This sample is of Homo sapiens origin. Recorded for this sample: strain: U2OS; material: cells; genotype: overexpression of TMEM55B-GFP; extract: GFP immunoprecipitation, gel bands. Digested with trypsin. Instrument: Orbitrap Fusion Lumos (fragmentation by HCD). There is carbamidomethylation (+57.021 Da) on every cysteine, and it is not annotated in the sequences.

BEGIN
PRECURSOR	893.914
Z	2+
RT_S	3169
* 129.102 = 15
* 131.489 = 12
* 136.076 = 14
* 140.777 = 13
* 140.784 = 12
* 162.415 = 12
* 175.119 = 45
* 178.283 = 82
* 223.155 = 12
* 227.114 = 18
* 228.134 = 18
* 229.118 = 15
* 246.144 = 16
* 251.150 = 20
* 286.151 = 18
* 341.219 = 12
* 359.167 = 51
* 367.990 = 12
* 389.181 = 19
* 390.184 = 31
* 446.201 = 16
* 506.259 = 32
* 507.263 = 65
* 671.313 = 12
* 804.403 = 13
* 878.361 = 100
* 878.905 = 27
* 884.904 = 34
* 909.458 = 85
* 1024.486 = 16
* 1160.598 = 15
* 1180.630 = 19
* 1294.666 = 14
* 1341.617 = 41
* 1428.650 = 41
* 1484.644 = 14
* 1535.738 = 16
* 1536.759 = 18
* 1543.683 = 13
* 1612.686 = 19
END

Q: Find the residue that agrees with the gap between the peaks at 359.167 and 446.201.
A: Measured gap 87.034 versus residue mass 87.032: a match to serine (S).

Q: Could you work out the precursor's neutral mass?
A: Taking the proton mass 1.00728 off the m/z and then multiplying by 2 gives 1785.813 Da.

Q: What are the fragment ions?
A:
mz,ion
136.08,imm(Y)
175.12,y1
227.11,b2-NH3
228.13,internal-VQ
286.15,y2-NH3
341.22,internal-LVQ
359.17,b3
446.20,b4
671.31,y11^2+
878.36,b8
884.90,p-H2O^2+
909.46,y7
1024.49,y8
1341.62,y11
1428.65,y12
1484.64,b13
1543.68,y13

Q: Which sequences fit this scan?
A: SRDSPGYDFSCLVQR (confidence 0.99)

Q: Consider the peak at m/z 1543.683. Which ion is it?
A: What appears at m/z 1543.683 is y13, namely the last 13 residues (DSPGYDFSCLVQR), charge 1+.

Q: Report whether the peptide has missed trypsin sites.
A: missed=1; after R2.

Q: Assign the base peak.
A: At m/z 878.361: b8, corresponding to the first 8 residues (SRDSPGYD), charge 1+.